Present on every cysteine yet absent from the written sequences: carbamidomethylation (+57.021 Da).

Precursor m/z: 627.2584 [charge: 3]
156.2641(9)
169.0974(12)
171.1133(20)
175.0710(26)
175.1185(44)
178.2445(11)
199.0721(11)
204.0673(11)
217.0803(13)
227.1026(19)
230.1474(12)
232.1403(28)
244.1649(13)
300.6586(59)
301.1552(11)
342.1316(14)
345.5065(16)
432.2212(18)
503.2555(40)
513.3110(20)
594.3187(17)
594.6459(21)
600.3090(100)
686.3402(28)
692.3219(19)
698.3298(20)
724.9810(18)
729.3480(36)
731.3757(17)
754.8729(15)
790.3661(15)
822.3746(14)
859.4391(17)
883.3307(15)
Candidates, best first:
- VAEPEES(ph)EAEEPAAEGR (0.90)
Modified residues: phosphorylation on S7; Chemical formula: C73H115N20O36P; Calculated mass: 1878.7520 Da; Intensity explained: 49%; Backbone bonds with an ion: 7 of 16; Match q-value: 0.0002; Source protein: Matrix-remodeling-associated protein 7 (Mxra7, Q9CZH7); Position in protein: 73-89; Protein's organism: Mus musculus
Fragment assignments:
int(PA): 169.0974
b2: 171.1133
y1: 175.1185
int(EP): 227.1026
y2: 232.1403
y6++: 300.6586
y4: 432.2212
y5: 503.2555
y6: 600.3090
y7: 729.3480

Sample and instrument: This one is from Mus musculus. Conditions of this sample: strain: C57; material: sensorimotor cortex homogenate; treatment: alpha-synuclein preformed fibrils; time: 3 months post-injection; extract: phosphopeptide enrichment (PolyMAC). Protease: trypsin. Precursors were fragmented using HCD; instrument: Orbitrap Fusion Lumos.